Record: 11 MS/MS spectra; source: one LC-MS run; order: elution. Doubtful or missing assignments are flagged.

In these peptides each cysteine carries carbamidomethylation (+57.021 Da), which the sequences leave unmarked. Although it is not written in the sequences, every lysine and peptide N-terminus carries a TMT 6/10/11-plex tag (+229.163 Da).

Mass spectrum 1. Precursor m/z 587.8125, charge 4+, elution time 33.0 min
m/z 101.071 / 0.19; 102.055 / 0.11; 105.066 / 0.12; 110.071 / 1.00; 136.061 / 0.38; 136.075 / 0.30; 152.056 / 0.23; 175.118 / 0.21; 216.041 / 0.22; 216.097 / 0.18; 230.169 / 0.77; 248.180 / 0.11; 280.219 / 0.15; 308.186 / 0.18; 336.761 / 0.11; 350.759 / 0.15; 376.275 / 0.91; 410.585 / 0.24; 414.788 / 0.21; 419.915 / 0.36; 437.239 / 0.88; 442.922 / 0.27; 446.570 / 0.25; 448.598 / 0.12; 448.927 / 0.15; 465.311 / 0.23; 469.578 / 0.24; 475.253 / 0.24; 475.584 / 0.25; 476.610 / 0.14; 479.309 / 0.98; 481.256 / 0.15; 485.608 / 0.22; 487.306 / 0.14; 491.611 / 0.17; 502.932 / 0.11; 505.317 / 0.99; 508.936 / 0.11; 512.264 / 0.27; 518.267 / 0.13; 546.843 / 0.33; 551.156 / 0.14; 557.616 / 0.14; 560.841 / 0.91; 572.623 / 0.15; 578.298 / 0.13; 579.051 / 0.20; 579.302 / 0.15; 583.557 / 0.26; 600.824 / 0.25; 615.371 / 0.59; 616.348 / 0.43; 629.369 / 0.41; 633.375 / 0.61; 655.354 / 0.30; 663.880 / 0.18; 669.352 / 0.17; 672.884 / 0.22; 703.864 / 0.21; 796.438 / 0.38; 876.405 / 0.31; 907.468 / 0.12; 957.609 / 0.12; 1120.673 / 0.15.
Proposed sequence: KLQEYHS[Phospho]QYQEK (low, 55%) or KLQEYHSQY[Phospho]QEK (low, 45%)
These differ only in where the modification sits.
Measured neutral mass: 2347.221 Da
Assignments (first sequence):
- imm. H, 110.071
- y2, 505.317
- b4 2+, 479.309
- y1, 376.275
- b5 2+, 560.841
- whole tag, 230.169
- y3, 633.375
- y3-NH3, 616.348
- b6 2+, 629.369
- y4, 796.438
- b6 3+, 419.915
- imm. Y, 136.075
- prec-NH3 4+, 583.557
- b7 3+, 475.584
- b3 2+, 414.788
- b7-H2O 2+, 703.864
- imm. Q, 101.071
- y3-H2O 2+, 308.186
- b7-H3PO4 2+, 663.880
- b9 3+, 572.623
- b2 2+, 350.759
- b5, 1120.673
- y2-H2O, 487.306
- b8 3+, 518.267
- y5-NH3, 907.468
- b4, 957.609
- imm. E, 102.055

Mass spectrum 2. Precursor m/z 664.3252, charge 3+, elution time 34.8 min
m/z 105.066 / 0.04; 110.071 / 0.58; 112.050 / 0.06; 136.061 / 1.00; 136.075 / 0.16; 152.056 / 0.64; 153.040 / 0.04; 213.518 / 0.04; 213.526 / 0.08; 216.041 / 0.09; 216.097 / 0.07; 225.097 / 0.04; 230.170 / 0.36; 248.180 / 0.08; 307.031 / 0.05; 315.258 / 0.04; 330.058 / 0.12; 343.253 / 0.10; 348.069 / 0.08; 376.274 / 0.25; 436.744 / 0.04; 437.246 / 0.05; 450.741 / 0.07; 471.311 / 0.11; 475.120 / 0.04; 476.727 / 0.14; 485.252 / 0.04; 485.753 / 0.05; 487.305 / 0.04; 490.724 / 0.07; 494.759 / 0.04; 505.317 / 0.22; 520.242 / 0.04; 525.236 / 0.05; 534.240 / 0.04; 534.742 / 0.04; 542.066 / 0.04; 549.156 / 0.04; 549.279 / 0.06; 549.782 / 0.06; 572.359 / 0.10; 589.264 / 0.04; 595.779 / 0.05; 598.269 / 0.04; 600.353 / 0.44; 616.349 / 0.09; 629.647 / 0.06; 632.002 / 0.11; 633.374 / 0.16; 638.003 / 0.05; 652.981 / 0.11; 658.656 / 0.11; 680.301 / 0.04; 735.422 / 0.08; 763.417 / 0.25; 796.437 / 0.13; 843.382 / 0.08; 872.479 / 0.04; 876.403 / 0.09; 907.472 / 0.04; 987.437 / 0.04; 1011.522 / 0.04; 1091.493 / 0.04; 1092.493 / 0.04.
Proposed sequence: LQEYHS[Phospho]QYQEK (moderate, 80%) or LQEY[Phospho]HSQYQEK (very low, 15%)
These differ only in where the modification sits.
Measured neutral mass: 1989.954 Da
Assignments (first sequence):
- imm. H, 110.071
- b3, 600.353
- whole tag, 230.170
- b4, 763.417
- y1, 376.274
- y2, 505.317
- imm. Y, 136.075
- y3, 633.374
- y4, 796.437
- prec-NH3 3+, 658.656
- b2, 471.311
- b1, 343.253
- a3, 572.359
- y3-NH3, 616.349
- a4, 735.422
- b5 2+, 450.741
- b7-H3PO4 2+ M+1, 549.782
- b7-H3PO4 2+, 549.279
- b6-H2O 2+, 525.236
- b6-H3PO4 2+ M+1, 485.753
- b6 2+ M+1, 534.742
- y6 M+1, 1092.493
- b7-H2O 2+, 589.264
- b7 2+, 598.269
- y6, 1091.493
- y2-H2O, 487.305
- b6-H3PO4 2+, 485.252
- a1, 315.258
- b6 2+, 534.240
- y5-NH3, 907.472

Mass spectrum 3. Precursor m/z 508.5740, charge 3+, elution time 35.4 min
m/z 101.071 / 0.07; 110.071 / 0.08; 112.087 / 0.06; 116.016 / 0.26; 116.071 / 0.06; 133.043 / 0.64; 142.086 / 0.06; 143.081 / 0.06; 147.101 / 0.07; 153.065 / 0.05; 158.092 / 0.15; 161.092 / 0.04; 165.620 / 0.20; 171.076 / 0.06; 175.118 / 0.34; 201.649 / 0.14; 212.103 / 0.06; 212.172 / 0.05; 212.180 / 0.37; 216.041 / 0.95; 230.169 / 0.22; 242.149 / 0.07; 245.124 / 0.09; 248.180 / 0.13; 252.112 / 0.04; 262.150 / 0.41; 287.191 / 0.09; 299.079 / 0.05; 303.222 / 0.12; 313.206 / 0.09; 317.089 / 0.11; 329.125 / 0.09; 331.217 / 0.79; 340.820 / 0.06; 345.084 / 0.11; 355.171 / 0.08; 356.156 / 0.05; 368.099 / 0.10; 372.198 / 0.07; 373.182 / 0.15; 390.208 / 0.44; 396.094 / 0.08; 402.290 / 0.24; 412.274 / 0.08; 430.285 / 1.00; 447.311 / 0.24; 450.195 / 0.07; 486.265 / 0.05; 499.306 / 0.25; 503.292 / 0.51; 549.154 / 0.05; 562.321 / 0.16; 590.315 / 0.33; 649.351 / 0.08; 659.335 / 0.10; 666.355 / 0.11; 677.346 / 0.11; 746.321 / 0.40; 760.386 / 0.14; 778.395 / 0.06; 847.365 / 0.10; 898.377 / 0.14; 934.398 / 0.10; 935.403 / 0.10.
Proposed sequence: TVCSTY[Phospho]LQSR (very high, 98%)
Matched intensity: 72%; Measured neutral mass: 1522.700 Da
Assignments:
- b2, 430.285
- imm. Y(ph), 216.041
- b1, 331.217
- imm. C(cam), 133.043
- y4, 503.292
- y3, 390.208
- y2, 262.150
- y5, 746.321
- y1, 175.118
- b3, 590.315
- a2, 402.290
- whole tag, 230.169
- a3, 562.321
- y1-NH3, 158.092
- y3-NH3, 373.182
- b5-H2O, 760.386
- a1, 303.222
- int(TY[Phospho]), 345.084
- b4, 677.346
- int(TY[Phospho]-CO), 317.089
- b4-H2O, 659.335
- y6, 847.365
- y7 M+1, 935.403
- y7, 934.398
- y2-NH3, 245.124
- b2-H2O, 412.274
- a4, 649.351
- y3-H2O, 372.198
- int(LQ), 242.149
- imm. Q, 101.071
- b5, 778.395
- imm. R-NH3, 112.087
- y4-NH3, 486.265

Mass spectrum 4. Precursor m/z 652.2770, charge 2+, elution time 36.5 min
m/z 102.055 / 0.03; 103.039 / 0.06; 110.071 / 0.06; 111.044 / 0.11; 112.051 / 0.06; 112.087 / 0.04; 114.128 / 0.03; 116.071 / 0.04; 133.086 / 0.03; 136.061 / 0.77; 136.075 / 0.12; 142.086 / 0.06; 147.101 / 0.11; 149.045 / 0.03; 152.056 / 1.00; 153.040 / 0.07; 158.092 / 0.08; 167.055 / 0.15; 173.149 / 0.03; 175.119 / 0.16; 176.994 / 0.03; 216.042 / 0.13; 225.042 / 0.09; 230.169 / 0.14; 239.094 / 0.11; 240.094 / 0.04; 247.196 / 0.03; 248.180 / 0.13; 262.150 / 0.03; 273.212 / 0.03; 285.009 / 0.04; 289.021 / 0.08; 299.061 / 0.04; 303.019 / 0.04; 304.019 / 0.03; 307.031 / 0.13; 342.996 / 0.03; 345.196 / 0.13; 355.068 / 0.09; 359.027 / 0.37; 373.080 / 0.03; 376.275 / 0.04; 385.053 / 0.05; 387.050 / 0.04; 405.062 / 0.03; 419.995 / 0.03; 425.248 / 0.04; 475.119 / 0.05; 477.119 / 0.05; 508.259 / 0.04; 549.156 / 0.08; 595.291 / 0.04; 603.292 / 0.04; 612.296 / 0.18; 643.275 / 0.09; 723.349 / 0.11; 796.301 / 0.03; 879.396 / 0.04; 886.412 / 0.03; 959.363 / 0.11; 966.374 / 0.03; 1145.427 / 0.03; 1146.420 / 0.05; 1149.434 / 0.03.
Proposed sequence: DYSQY[Phospho]YR (low, 50%) or DYSQYY[Phospho]R (low, 40%)
These differ only in where the modification sits.
Measured neutral mass: 1302.539 Da
Assignments (first sequence):
- y1, 175.119
- whole tag, 230.169
- imm. Y(ph), 216.042
- b1, 345.196
- imm. Y, 136.075
- b4, 723.349
- y6, 959.363
- prec-H2O 2+, 643.275
- y1-NH3, 158.092
- b3, 595.291
- imm. R-NH3, 112.087
- prec-H3PO4 2+, 603.292
- b2, 508.259
- b5, 966.374
- y5, 796.301

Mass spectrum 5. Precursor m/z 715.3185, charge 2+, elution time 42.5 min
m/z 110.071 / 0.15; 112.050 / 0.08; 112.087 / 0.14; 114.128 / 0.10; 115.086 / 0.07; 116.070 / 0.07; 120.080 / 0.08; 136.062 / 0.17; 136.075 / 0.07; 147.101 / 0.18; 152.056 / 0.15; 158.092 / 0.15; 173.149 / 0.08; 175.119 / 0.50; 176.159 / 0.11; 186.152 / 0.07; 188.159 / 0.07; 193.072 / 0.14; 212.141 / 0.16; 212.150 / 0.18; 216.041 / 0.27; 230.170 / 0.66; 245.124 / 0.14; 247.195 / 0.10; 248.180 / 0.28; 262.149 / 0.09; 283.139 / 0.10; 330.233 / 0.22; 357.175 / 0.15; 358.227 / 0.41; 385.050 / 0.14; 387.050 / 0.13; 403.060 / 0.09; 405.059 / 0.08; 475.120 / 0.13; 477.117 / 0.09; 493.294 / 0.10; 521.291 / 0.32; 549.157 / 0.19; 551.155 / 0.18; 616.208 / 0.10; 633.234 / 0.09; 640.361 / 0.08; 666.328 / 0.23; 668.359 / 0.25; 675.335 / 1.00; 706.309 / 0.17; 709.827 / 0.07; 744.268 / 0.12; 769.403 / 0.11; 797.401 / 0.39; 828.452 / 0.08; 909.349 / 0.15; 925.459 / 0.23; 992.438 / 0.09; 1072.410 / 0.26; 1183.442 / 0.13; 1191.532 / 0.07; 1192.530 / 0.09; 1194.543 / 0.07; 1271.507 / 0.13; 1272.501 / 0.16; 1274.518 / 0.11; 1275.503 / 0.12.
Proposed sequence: QYFEQY[Phospho]SR (very high, 99%)
Matched intensity: 49%; Measured neutral mass: 1428.622 Da
Assignments:
- whole tag, 230.170
- y1, 175.119
- b1, 358.227
- b4, 797.401
- b2, 521.291
- imm. Y(ph), 216.041
- y7, 1072.410
- b3, 668.359
- prec-H3PO4 2+, 666.328
- b5, 925.459
- a1, 330.233
- prec-H2O 2+, 706.309
- y6, 909.349
- y1-NH3, 158.092
- y2-NH3, 245.124
- imm. R-NH3, 112.087
- y5-H2O, 744.268
- a4, 769.403
- a2, 493.294
- y4-NH3, 616.208
- y2, 262.149
- y4, 633.234
- imm. F, 120.080
- a3, 640.361
- imm. Y, 136.075

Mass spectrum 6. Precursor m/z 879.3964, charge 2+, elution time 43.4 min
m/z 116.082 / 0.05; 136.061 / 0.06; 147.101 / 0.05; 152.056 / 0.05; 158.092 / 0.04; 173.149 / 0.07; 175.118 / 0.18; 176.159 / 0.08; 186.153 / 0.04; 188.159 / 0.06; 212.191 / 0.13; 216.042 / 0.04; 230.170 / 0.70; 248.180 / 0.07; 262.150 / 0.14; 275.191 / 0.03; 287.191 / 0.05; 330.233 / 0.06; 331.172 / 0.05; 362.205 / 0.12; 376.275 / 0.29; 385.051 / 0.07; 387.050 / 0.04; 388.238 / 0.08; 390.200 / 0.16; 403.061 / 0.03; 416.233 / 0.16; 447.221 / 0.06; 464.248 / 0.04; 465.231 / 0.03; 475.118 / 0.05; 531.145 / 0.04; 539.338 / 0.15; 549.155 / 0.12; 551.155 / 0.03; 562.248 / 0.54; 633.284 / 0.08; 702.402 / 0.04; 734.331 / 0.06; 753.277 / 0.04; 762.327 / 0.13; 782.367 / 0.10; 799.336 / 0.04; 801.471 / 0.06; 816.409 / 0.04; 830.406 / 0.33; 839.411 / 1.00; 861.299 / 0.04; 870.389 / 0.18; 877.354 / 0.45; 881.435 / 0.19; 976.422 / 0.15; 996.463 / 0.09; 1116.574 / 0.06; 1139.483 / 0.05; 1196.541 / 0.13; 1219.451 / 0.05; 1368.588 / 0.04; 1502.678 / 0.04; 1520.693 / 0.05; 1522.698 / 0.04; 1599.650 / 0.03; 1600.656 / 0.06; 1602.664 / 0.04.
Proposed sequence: CGDAEDVY[Phospho]YK (very high, 99%)
Matched intensity: 53%; Measured neutral mass: 1756.778 Da
Assignments:
- whole tag, 230.170
- b3, 562.248
- b6, 877.354
- prec-H3PO4 2+, 830.406
- y1, 376.275
- y4, 881.435
- prec-H2O 2+, 870.389
- b1, 390.200
- y2, 539.338
- b7, 976.422
- y7, 1196.541
- b5, 762.327
- a1, 362.205
- y3, 782.367
- y5, 996.463
- b4, 633.284
- a5, 734.331
- b2, 447.221
- b8, 1219.451
- y9, 1368.588
- imm. Y(ph), 216.042

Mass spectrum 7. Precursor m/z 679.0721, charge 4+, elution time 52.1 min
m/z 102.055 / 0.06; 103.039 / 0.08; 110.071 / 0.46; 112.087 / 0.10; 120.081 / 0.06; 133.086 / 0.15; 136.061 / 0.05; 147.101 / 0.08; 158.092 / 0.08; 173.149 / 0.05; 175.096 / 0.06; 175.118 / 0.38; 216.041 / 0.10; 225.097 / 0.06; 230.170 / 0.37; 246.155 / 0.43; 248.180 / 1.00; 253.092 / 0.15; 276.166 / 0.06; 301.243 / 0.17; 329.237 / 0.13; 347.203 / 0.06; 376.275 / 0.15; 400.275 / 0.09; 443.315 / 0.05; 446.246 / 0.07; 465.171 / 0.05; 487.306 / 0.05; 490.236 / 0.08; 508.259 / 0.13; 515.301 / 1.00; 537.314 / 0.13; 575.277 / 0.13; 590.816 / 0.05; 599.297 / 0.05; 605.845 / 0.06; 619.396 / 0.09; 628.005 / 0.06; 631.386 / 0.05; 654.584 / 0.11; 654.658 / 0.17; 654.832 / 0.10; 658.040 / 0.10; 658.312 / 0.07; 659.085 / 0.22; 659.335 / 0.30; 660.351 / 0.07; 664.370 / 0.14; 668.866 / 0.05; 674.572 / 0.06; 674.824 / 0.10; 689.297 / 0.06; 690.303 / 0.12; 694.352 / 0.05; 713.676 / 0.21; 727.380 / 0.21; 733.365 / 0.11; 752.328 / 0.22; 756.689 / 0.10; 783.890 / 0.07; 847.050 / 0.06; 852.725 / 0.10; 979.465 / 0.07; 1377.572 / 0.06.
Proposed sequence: YDEDAKRPY[Phospho]FTVDEAEAR (high, 90%)
Matched intensity: 36%; Measured neutral mass: 2712.259 Da
Assignments:
- y2, 246.155
- y1, 175.118
- whole tag, 230.170
- b4, 752.328
- b13 3+, 713.676
- y14 3+, 654.658
- y5, 575.277
- b2, 508.259
- y6, 690.303
- prec-H3PO4 4+, 654.584
- prec-H3PO4 4+ M+1, 654.832
- imm. Y(ph), 216.041
- prec-NH3 4+, 674.824
- b14 3+, 756.689
- imm. R-NH3, 112.087
- y1-NH3, 158.092
- b7-NH3 2+, 660.351
- b7 3+, 446.246
- prec-H2O 4+, 674.572
- imm. E, 102.055
- imm. F, 120.081
- y11, 1377.572
- b7 2+, 668.866
- b6 2+, 590.816

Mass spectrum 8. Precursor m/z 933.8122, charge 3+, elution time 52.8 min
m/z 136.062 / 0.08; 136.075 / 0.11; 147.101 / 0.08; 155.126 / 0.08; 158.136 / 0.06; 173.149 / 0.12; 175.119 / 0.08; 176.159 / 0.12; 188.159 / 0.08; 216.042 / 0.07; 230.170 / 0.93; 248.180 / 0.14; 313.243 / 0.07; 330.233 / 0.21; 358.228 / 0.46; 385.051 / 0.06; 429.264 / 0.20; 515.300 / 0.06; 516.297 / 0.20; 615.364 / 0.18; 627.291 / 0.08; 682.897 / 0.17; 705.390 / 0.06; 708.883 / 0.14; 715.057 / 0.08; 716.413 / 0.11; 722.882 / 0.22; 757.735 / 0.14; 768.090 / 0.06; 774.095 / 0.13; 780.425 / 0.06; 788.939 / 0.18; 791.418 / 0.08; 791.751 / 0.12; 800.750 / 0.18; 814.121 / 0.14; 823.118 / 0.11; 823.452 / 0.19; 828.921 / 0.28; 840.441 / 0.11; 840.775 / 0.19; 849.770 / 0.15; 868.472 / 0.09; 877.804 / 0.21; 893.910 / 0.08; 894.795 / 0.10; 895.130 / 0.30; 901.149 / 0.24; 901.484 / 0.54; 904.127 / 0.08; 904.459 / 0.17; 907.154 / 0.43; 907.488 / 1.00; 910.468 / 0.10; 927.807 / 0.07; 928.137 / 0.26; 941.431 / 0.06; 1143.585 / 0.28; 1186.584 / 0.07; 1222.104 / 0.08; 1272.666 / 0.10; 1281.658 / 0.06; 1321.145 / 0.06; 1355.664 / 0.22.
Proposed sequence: QASVTY[Phospho]QKPDKQEEFYA (high, 90%)
Matched intensity: 42%; Measured neutral mass: 2798.415 Da
Assignments:
- whole tag, 230.170
- prec-H3PO4 3+ M+1, 901.484
- b1, 358.228
- b10 2+, 828.921
- y7, 1143.585
- prec-NH3 3+, 928.137
- prec-H3PO4 3+, 901.149
- b8 2+, 722.882
- y9, 1355.664
- a1, 330.233
- b2, 429.264
- b3, 516.297
- b4, 615.364
- b5, 716.413
- imm. Y, 136.075
- imm. Y(ph), 216.042
- prec-H2O 3+, 927.807
- b6-H2O, 941.431

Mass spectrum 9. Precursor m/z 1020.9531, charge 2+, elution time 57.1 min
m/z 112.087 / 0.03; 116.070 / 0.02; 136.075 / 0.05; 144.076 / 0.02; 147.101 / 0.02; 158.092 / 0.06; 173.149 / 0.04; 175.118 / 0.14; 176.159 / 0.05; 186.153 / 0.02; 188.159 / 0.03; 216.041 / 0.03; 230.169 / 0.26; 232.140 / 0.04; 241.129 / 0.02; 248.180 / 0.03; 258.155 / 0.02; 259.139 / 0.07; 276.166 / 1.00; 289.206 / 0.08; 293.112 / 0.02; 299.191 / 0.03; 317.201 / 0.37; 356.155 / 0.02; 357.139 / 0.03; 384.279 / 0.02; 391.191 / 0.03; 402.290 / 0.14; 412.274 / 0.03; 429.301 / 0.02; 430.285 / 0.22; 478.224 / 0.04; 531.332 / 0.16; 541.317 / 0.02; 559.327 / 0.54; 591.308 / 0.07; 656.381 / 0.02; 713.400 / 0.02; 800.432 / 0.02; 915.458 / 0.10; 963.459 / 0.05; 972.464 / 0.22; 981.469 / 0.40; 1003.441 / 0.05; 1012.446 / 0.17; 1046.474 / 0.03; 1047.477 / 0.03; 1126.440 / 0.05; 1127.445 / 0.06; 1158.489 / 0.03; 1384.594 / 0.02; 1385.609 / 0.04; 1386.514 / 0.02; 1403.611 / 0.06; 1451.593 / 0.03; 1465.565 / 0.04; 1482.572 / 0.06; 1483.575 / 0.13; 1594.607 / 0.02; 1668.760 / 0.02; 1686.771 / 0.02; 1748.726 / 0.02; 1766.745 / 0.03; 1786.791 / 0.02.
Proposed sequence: SIEPGSDY[Phospho]YELSDTR (very high, 98%)
Matched intensity: 71%; Measured neutral mass: 2039.892 Da
Assignments:
- y2, 276.166
- b3, 559.327
- b1, 317.201
- whole tag, 230.169
- b2, 430.285
- prec-NH3 2+, 1012.446
- a3, 531.332
- a2, 402.290
- y1, 175.118
- b7, 915.458
- a1, 289.206
- y5, 591.308
- y2-NH3, 259.139
- y8 M+1, 1127.445
- y12, 1482.572
- y1-NH3, 158.092
- imm. Y, 136.075
- y8, 1126.440
- y4, 478.224
- imm. Y(ph), 216.041
- int(PGSD), 357.139
- b2-H2O, 412.274
- y3, 391.191
- b8, 1158.489
- imm. R-NH3, 112.087
- b5, 713.400
- b3-H2O, 541.317
- y2-H2O, 258.155
- b4, 656.381
- int(YE), 293.112
- b6, 800.432

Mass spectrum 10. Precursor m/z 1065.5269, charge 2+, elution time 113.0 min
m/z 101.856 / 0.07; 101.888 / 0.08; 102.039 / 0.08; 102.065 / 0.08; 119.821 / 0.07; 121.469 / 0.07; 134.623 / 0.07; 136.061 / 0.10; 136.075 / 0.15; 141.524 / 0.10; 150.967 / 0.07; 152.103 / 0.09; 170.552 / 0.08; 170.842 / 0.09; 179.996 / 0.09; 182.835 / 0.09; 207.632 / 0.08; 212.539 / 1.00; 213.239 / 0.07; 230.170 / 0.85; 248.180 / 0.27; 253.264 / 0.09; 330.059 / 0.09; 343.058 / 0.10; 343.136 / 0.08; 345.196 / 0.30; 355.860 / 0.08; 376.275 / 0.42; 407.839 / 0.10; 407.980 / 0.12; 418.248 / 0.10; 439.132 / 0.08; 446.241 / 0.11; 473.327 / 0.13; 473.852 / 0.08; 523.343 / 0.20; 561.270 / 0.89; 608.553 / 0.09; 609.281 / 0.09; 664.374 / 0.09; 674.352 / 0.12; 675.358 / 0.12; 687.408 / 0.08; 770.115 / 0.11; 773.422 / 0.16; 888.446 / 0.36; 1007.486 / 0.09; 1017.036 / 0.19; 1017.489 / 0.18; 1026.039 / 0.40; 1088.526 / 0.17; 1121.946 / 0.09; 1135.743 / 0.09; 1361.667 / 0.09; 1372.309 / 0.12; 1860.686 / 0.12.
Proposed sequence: DTDIVDEAIY[Phospho]YFK (low, 50%) or DTDIVDEAIYY[Phospho]FK (low, 50%)
These differ only in where the modification sits.
Measured neutral mass: 2129.039 Da
Assignments (first sequence):
- b3, 561.270
- whole tag, 230.170
- y1, 376.275
- b6, 888.446
- b1, 345.196
- y2, 523.343
- b7, 1017.489
- b8, 1088.526
- b5, 773.422
- imm. Y, 136.075
- b4, 674.352
- b2, 446.241
- a2, 418.248

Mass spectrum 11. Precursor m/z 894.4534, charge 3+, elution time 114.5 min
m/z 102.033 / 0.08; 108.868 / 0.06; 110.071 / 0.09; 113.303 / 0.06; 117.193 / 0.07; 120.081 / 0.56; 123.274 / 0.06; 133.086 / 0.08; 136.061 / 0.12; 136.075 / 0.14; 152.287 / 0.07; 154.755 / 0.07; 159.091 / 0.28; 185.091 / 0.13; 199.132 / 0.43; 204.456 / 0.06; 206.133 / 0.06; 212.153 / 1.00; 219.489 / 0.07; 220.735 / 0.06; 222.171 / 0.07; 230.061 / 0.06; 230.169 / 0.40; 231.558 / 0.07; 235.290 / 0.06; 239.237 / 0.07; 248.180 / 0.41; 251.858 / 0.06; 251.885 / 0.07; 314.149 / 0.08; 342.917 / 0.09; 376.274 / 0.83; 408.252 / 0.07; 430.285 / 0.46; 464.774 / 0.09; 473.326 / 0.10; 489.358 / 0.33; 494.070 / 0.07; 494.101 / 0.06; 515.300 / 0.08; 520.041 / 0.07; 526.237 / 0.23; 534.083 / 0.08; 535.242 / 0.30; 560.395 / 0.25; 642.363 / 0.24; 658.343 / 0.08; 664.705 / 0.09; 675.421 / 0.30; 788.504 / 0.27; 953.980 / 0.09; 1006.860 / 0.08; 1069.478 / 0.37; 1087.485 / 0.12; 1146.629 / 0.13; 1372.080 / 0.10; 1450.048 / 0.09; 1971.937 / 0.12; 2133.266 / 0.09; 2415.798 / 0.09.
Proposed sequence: TVPDY[Phospho]TTFTTVGDWLDAIK (very high, 99%)
Matched intensity: 46%; Measured neutral mass: 2680.338 Da
Assignments:
- y1, 376.274
- imm. F, 120.081
- b2, 430.285
- whole tag, 230.169
- b7-H2O, 1069.478
- y2, 489.358
- y4, 675.421
- imm. W, 159.091
- y5, 788.504
- y3, 560.395
- b4, 642.363
- imm. Y, 136.075
- y8, 1146.629
- b7, 1087.485

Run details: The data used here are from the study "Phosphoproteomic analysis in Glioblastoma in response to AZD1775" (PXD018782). The biological material was derived from Homo sapiens. Experimental condition: strain: patient-derived xenograft line GBM12; material: glioblastoma xenograft tumour tissue; health: glioblastoma; method: TMT10plex labelling. The protease here was trypsin. MS2 fragmentation method: HCD.